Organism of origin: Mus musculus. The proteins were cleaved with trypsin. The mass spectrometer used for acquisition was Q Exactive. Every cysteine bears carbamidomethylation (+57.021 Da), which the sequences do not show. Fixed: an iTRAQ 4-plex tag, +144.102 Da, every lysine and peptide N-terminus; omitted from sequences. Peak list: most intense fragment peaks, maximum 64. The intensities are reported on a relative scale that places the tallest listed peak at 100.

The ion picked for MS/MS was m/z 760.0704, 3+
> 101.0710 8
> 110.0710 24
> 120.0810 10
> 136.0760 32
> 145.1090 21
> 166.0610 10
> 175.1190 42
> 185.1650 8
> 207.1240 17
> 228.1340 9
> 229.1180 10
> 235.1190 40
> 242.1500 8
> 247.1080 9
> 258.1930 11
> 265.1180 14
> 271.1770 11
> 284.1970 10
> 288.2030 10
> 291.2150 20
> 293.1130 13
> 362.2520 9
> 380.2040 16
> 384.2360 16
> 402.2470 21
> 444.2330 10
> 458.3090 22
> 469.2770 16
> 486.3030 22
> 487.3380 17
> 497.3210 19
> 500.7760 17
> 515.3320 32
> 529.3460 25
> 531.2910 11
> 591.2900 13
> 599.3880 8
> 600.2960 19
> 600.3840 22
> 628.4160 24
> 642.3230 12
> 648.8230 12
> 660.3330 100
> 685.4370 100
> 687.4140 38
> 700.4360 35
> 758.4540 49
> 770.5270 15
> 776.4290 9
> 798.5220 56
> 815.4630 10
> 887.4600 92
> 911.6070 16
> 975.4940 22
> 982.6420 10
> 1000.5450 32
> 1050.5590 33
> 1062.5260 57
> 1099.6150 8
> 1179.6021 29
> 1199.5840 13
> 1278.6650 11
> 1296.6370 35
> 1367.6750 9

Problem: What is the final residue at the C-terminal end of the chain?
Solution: R = arginine.

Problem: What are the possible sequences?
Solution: LEGSEVQLVEYEASAAGLIR 99%

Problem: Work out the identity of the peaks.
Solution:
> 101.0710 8 [immonium Q]
> 110.0710 24 [?]
> 120.0810 10 [?]
> 136.0760 32 [immonium Y]
> 145.1090 21 [whole tag]
> 166.0610 10 [?]
> 175.1190 42 [y1]
> 185.1650 8 [?]
> 207.1240 17 [?]
> 228.1340 9 [?]
> 229.1180 10 [?]
> 235.1190 40 [?]
> 242.1500 8 [internal AGL]
> 247.1080 9 [?]
> 258.1930 11 [b1]
> 265.1180 14 [?]
> 271.1770 11 [y2-NH3]
> 284.1970 10 [internal GLI]
> 288.2030 10 [y2]
> 291.2150 20 [?]
> 293.1130 13 [?]
> 362.2520 9 [?]
> 380.2040 16 [?]
> 384.2360 16 [?]
> 402.2470 21 [?]
> 444.2330 10 [?]
> 458.3090 22 [y4]
> 469.2770 16 [?]
> 486.3030 22 [?]
> 487.3380 17 [?]
> 497.3210 19 [?]
> 500.7760 17 [?]
> 515.3320 32 [?]
> 529.3460 25 [y5]
> 531.2910 11 [b4]
> 591.2900 13 [?]
> 599.3880 8 [?]
> 600.2960 19 [?]
> 600.3840 22 [y6]
> 628.4160 24 [?]
> 642.3230 12 [b5-H2O]
> 648.8230 12 [?]
> 660.3330 100 [b5]
> 685.4370 100 [?]
> 687.4140 38 [y7]
> 700.4360 35 [?]
> 758.4540 49 [y8]
> 770.5270 15 [?]
> 776.4290 9 [?]
> 798.5220 56 [?]
> 815.4630 10 [?]
> 887.4600 92 [b7]
> 911.6070 16 [?]
> 975.4940 22 [?]
> 982.6420 10 [?]
> 1000.5450 32 [b8]
> 1050.5590 33 [y10]
> 1062.5260 57 [?]
> 1099.6150 8 [b9]
> 1179.6021 29 [y11]
> 1199.5840 13 [?]
> 1278.6650 11 [y12]
> 1296.6370 35 [?]
> 1367.6750 9 [?]

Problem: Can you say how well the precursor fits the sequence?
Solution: With a calculated m/z of 760.0731, the error comes to -3.5 ppm.